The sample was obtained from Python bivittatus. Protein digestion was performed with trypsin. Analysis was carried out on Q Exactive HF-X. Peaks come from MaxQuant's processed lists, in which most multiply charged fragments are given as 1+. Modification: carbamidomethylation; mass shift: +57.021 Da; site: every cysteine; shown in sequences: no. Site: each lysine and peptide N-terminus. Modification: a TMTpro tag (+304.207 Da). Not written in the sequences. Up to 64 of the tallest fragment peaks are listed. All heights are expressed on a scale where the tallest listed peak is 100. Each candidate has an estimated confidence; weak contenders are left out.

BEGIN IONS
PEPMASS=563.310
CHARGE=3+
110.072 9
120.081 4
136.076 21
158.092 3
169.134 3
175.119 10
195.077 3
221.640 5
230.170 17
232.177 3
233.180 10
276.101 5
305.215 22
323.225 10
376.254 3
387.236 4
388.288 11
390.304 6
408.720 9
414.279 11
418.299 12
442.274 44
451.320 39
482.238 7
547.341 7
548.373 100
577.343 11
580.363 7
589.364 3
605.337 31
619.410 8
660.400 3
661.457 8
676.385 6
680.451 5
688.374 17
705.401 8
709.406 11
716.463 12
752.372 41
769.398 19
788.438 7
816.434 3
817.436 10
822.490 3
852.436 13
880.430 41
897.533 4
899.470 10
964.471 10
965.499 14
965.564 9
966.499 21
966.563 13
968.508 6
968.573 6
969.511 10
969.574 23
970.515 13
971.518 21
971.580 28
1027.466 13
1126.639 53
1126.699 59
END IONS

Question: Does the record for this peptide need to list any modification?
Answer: Yes. To be listed: oxidation on M3 and oxidation on M5.

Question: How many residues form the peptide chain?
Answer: The peptide is 8 residues long.

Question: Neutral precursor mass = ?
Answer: In daltons, 1686.908, from (m/z − 1.00728) × 3.

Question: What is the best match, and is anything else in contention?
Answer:
  HYM[Oxidation]QM[Oxidation]LPK | 99%

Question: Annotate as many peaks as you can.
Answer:
mz,ion
548.373,y2
442.274,b1
752.372,b3
880.430,b4
451.320,y1
605.337,b2
305.215,whole tag
136.076,Y immonium
688.374,b3-CH4SO
1027.466,b5
852.436,a4
414.279,a1
577.343,a2
110.072,H immonium
661.457,y3
221.640,b1++
816.434,b4-CH4SO

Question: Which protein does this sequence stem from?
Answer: Testin (TES, A0A9F2R0M0), residues 125 to 132.

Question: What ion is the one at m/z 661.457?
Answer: Ion y3 is the peak at m/z 661.457: the last 3 residues (LPK), charge 1+.

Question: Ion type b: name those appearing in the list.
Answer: b1, b2, b3, b4 and b5.

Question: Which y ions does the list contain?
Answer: y1, y2 and y3.